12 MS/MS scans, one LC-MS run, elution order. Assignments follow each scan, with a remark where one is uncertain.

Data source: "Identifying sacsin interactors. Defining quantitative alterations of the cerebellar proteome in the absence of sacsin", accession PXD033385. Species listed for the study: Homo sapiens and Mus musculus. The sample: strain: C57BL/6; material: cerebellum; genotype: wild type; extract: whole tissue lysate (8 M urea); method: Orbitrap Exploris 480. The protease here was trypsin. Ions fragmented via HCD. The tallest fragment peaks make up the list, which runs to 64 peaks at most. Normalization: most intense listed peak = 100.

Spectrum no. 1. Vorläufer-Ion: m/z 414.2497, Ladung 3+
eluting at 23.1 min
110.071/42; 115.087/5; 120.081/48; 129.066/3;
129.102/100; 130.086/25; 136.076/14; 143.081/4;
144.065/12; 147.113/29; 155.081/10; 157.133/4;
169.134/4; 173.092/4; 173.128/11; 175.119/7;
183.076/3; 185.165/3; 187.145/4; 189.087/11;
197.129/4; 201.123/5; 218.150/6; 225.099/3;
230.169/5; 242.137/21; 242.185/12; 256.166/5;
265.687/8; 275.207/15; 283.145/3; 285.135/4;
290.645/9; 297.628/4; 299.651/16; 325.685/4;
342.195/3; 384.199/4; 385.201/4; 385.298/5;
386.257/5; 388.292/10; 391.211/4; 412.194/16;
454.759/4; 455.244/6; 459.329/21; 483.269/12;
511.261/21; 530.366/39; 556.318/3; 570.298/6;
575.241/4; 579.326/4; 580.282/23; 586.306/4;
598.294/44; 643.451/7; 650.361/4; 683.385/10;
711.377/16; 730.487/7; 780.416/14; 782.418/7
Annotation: 129.102 -> y1-H2O; 598.294 -> b6; 530.366 -> y5; 147.113 -> y1; 130.086 -> y1-NH3; 580.282 -> b6-H2O; 459.329 -> y4; 511.261 -> b5; 299.651 -> b6++; 412.194 -> b4; 711.377 -> b7; 275.207 -> y2; 483.269 -> a5; 242.185 -> LK internal; 173.128 -> SL-CO internal; 683.385 -> a7; 388.292 -> y3; 290.645 -> b6-H2O++; 265.687 -> y5++; 643.451 -> y6; 782.418 -> b8; 730.487 -> y7; 570.298 -> a6; 115.087 -> AA-CO internal; 256.166 -> LAA internal; 201.123 -> SL internal; 230.169 -> y4++; 384.199 -> a4; 143.081 -> AA internal
Possible identities:
1. (-18.01)-ERSGVSLAALKK (confidence 0.50)

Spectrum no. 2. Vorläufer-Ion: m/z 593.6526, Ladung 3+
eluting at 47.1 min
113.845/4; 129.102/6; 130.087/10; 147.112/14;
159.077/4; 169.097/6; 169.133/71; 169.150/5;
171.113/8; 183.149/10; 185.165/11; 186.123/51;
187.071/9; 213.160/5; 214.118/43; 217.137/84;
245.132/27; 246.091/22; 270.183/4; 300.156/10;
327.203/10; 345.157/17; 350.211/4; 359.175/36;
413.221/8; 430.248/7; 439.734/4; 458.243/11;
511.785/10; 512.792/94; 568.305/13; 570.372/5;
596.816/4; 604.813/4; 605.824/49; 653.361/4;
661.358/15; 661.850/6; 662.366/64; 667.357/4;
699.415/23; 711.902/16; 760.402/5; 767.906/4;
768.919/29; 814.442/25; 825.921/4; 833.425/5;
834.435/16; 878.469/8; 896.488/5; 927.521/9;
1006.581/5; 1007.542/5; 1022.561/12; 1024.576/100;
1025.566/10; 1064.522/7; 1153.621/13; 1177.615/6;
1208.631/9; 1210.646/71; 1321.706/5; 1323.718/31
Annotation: none
Possible identities: unidentified

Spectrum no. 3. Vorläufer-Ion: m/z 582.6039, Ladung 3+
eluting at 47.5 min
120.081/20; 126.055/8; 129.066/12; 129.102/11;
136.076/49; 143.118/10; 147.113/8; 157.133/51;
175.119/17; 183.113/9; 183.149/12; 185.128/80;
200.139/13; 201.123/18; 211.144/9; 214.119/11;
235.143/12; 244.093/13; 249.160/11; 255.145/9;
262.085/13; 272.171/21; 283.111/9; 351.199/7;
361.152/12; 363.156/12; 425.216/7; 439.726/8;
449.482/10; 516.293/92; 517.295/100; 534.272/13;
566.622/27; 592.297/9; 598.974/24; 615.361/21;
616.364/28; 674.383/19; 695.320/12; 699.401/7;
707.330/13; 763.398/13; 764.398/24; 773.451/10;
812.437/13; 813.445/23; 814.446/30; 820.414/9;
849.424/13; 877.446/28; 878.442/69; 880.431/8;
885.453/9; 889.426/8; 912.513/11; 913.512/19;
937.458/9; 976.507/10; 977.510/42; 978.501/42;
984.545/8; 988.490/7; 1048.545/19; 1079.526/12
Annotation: 136.076 -> imm Y; 707.330 -> y5; 244.093 -> b3; 129.066 -> b2; 1079.526 -> y9; 695.320 -> y11++; 129.102 -> y1-H2O; 592.297 -> y4; 820.414 -> y6; 147.113 -> y1
Possible identities:
1. GADIM(+15.99)YTGTLDCWRK (confidence 0.90)
Organism: Mus musculus

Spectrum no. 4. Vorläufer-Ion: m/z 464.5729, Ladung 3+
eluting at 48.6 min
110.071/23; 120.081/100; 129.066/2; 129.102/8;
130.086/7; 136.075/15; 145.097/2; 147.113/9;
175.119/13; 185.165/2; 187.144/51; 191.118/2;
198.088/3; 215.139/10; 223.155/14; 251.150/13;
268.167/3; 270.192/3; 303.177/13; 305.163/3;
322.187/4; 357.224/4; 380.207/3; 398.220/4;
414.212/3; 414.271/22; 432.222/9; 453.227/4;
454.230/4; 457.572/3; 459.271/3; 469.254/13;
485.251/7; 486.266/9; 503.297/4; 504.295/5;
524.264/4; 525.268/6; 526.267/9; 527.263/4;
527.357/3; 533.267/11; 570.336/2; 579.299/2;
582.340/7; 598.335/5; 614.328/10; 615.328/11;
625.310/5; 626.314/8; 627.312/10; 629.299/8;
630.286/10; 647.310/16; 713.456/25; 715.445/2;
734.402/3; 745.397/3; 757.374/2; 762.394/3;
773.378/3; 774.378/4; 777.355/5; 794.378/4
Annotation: none
Possible identities: unassigned

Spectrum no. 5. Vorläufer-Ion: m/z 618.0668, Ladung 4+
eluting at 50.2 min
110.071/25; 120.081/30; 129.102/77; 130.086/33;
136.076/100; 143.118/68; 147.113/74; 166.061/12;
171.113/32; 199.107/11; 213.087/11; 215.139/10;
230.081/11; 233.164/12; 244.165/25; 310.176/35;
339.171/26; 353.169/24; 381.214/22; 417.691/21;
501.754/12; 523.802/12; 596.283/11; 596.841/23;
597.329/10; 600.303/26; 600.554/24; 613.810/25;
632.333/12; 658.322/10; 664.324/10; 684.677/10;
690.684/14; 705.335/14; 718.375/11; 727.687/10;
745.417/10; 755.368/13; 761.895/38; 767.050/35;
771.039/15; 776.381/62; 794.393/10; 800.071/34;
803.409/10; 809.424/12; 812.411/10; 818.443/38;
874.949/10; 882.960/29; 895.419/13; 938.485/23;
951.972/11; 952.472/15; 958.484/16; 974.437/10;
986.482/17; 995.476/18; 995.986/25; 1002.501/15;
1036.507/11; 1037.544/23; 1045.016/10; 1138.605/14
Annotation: 136.076 -> imm Y; 129.102 -> y1-H2O; 147.113 -> y1; 143.118 -> a2; 761.895 -> y13++; 818.443 -> y14++; 767.050 -> y20+++; 310.176 -> y2; 800.071 -> y21+++; 130.086 -> y1-NH3; 171.113 -> b2; 882.960 -> y15++; 600.303 -> y21++++; 613.810 -> p-NH3++++; 995.986 -> b18++ M+1; 110.071 -> imm H; 353.169 -> b7++; 600.554 -> y21++++ M+1; 596.841 -> y10++; 381.214 -> y3; 417.691 -> b8++; 995.476 -> b18++; 986.482 -> b18-H2O++; 952.472 -> b17++ M+1; 705.335 -> b7; 895.419 -> b16++; 809.424 -> y14-H2O++; 523.802 -> y9-NH3++; 951.972 -> b17++; 213.087 -> T(-18.01)E internal; 1036.507 -> b19-NH3++; 718.375 -> y12++; 1045.016 -> b19++
Possible identities:
1. AVT(-18.01)EQGHELSNEERNLLSVAYK (confidence 0.65)
2. AVTE(-18.01)QGHELSNEERNLLSVAYK (confidence 0.20)

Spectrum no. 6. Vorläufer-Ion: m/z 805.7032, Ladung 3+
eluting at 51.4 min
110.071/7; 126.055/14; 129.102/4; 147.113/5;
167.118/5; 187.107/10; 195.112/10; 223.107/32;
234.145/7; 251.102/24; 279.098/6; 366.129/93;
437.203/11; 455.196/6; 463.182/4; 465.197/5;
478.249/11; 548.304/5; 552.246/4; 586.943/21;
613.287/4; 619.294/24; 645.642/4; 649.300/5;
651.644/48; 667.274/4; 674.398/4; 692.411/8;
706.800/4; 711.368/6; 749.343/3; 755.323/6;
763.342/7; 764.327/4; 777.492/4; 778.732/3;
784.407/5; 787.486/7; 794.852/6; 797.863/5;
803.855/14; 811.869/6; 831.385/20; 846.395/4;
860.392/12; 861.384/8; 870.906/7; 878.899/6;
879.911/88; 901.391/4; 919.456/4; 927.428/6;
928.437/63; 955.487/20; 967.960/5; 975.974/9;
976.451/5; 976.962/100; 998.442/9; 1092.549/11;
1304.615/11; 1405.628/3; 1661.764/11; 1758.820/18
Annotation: 366.129 -> b3; 223.107 -> a2; 251.102 -> b2; 955.487 -> y8; 1092.549 -> y9; 1304.615 -> y11; 478.249 -> y8++; 437.203 -> a4; 234.145 -> y2; 110.071 -> imm H; 878.899 -> y15++; 927.428 -> y16++; 711.368 -> y6; 147.113 -> y1; 548.304 -> y5; 465.197 -> b4; 129.102 -> y1-H2O
Possible identities:
1. SYDVPPPPM(+15.99)E(-18.01)PDHPFYSNISK (confidence 0.60)
2. SYDVPP(+15.99)PPME(-18.01)PDHPFYSNISK (confidence 0.10)
3. SYDVPPP(+15.99)PME(-18.01)PDHPFYSNISK (confidence 0.05)
4. SYDVPPPPM(+15.99)EPD(-18.01)HPFYSNISK (confidence 0.05)

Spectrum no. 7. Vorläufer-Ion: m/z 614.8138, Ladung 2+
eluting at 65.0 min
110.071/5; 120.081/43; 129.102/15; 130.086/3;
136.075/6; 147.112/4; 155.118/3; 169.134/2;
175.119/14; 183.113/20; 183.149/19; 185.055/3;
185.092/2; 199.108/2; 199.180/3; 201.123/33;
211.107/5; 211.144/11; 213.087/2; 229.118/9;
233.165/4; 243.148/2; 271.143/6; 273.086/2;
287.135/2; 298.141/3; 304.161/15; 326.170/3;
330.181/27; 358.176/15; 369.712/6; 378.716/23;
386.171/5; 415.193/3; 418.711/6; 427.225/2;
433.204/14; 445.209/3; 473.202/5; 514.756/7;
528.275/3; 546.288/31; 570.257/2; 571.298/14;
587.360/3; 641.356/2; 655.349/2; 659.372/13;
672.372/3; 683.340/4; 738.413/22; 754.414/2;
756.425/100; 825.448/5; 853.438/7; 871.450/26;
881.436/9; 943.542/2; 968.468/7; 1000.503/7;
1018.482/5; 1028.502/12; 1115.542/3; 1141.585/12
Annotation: 756.425 -> y6; 120.081 -> imm F; 201.123 -> a2; 546.288 -> y4; 378.716 -> y6++; 738.413 -> y6-H2O; 183.149 -> PI-CO internal; 304.161 -> y2; 358.176 -> b3-H2O; 433.204 -> y3; 175.119 -> y1; 659.372 -> y5; 211.144 -> PI internal; 229.118 -> b2; 1000.503 -> y8; 853.438 -> y7; 418.711 -> y7-NH3++; 369.712 -> y6-H2O++; 211.107 -> b2-H2O; 473.202 -> b4; 683.340 -> b6; 415.193 -> y3-H2O; 445.209 -> a4; 528.275 -> y4-H2O; 570.257 -> b5; 427.225 -> y7++; 287.135 -> y2-NH3; 641.356 -> y5-H2O; 655.349 -> a6
Possible identities:
1. DLFD(-18.01)PIIEER (confidence 0.40)
2. D(-18.01)LFDPIIEER (confidence 0.30)

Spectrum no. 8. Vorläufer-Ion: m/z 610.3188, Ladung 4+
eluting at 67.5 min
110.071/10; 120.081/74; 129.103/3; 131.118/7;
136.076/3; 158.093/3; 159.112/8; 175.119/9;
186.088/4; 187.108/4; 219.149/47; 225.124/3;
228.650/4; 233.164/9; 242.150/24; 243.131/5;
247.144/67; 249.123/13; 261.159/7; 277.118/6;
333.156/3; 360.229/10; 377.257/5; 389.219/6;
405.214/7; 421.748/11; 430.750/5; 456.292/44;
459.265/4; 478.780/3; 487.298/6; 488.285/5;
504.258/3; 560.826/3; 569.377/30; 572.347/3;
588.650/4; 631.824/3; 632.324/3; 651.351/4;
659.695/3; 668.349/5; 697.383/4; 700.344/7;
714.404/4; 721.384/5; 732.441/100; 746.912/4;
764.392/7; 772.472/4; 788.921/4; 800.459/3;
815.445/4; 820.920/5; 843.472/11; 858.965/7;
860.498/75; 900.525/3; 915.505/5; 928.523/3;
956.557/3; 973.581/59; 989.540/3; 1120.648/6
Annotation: 120.081 -> imm F; 249.123 -> a2; 110.071 -> imm H; 175.119 -> y1; 764.392 -> y20+++; 858.965 -> y15++; 277.118 -> b2; 389.219 -> y10+++; 721.384 -> y19+++; 915.505 -> y16++; 772.472 -> y7; 815.445 -> y14++; 746.912 -> y13++; 459.265 -> y4; 697.383 -> y12++; 158.093 -> y1-NH3; 659.695 -> y17+++; 572.347 -> y5; 632.324 -> y11-NH3++; 333.156 -> NAF internal; 631.824 -> y11-H2O++; 900.525 -> y8
Possible identities:
1. FENAFLSHVIS(+27.99)QHQSLLGNIR (confidence 0.40)
2. FENAFLSHVISQHQS(+27.99)LLGNIR (confidence 0.30)

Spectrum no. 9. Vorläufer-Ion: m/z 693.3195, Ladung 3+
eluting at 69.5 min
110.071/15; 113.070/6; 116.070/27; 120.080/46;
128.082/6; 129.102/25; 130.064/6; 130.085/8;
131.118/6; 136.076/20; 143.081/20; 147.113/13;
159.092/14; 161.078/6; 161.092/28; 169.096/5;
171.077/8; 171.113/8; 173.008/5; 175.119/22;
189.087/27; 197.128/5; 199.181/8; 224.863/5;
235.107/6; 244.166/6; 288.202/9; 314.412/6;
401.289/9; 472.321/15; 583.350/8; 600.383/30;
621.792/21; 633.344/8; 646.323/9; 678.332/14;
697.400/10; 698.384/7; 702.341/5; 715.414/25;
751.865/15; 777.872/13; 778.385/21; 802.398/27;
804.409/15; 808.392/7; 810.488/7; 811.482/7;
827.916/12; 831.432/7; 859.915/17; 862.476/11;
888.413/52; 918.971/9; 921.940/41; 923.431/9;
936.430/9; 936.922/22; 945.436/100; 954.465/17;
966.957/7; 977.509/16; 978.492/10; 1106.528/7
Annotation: 945.436 -> y17++; 888.413 -> y16++; 120.080 -> imm F; 600.383 -> y5; 161.092 -> a2; 189.087 -> b2; 802.398 -> y14++; 715.414 -> y6; 175.119 -> y1; 936.922 -> y17-NH3++; 621.792 -> y11++; 859.915 -> y15++; 977.509 -> y8; 472.321 -> y4; 751.865 -> y13++; 678.332 -> y12++; 862.476 -> y7; 697.400 -> y6-H2O; 401.289 -> y3; 936.430 -> y17-H2O++; 288.202 -> y2; 171.077 -> b2-H2O; 583.350 -> y5-NH3; 171.113 -> LG internal; 698.384 -> y6-NH3
Possible identities:
1. STNGDTFLGGEDFDQALLR with a sodium ion in place of a proton (+21.982 Da); the site is not settled (confidence 0.90)

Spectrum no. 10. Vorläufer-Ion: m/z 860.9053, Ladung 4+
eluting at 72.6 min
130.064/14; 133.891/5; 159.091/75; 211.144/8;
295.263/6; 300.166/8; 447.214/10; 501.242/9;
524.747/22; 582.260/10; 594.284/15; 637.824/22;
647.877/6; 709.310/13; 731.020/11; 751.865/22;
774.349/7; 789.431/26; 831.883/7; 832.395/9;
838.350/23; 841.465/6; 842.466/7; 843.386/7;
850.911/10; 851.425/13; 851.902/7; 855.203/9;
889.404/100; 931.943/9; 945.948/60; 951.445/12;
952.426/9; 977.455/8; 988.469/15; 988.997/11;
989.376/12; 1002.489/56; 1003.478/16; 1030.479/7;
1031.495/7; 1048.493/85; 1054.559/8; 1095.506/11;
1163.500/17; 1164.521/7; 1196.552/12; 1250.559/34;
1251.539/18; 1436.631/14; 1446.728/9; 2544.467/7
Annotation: 889.404 -> b15++; 1048.493 -> y9; 159.091 -> imm W; 945.948 -> b16++; 1002.489 -> b17++; 1250.559 -> y11; 789.431 -> b6; 838.350 -> y7; 524.747 -> y9++; 751.865 -> b13++; 637.824 -> b11++; 1163.500 -> y10; 594.284 -> y5; 1436.631 -> y12; 709.310 -> y6; 1196.552 -> b20++; 951.445 -> y8; 1095.506 -> b18++; 447.214 -> y4; 582.260 -> y10++; 1054.559 -> b9; 211.144 -> PL internal; 300.166 -> LW internal; 1030.479 -> y9-H2O; 831.883 -> b14++
Possible identities:
1. LDRFKEPPAYGPMC(+57.02)DILWSDPLEDFGNEK with an M+1 precursor (confidence 0.99)

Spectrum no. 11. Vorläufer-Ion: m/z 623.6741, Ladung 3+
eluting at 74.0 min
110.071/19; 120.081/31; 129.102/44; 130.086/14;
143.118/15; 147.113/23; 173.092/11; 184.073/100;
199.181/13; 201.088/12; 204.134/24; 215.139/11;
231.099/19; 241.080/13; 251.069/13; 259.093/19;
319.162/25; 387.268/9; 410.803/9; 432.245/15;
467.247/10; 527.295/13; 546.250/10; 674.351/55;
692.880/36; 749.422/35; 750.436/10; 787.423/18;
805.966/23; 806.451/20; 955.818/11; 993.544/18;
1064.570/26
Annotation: 674.351 -> y7; 129.102 -> y1-H2O; 692.880 -> y14++; 749.422 -> y15++; 1064.570 -> b10-H2O; 319.162 -> y3; 204.134 -> y2; 147.113 -> y1; 805.966 -> y16++; 231.099 -> a2; 259.093 -> b2; 993.544 -> b9-H2O; 787.423 -> y8; 432.245 -> y4; 130.086 -> y1-NH3; 241.080 -> b2-H2O; 467.247 -> b4-H2O
Possible identities:
1. EELLGRVVDALGNAIDGK (confidence 0.99)
Specificity: one end was not made by the enzyme

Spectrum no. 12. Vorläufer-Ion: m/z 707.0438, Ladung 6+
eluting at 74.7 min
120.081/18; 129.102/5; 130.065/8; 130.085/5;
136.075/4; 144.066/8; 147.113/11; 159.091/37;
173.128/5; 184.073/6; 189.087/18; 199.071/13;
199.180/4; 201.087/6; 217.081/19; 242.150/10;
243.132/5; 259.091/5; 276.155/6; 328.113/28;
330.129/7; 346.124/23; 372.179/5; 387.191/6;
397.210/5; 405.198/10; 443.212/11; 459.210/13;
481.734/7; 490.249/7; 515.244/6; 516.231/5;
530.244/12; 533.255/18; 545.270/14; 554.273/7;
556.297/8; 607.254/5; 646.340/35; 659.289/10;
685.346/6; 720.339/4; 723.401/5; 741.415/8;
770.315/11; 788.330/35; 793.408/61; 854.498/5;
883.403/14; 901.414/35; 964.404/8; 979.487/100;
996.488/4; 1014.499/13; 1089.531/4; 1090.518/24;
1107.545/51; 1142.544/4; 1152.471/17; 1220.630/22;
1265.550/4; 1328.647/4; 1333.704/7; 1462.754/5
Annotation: 159.091 -> imm W; 120.081 -> imm F; 147.113 -> y1; 129.102 -> y1-H2O; 397.210 -> y3; 130.085 -> y1-NH3; 136.075 -> imm Y; 1089.531 -> y20++; 199.180 -> a2
Possible identities:
1. LLQQQNDITGLSRQVKHVM(+15.99)NFTNWAIASGSSTALLYSK with an M+1 precursor (confidence 0.20)
2. LLQQQNDITGLSRQVKHVMNFTNW(+15.99)AIASGSSTALLYSK with an M+1 precursor (confidence 0.15)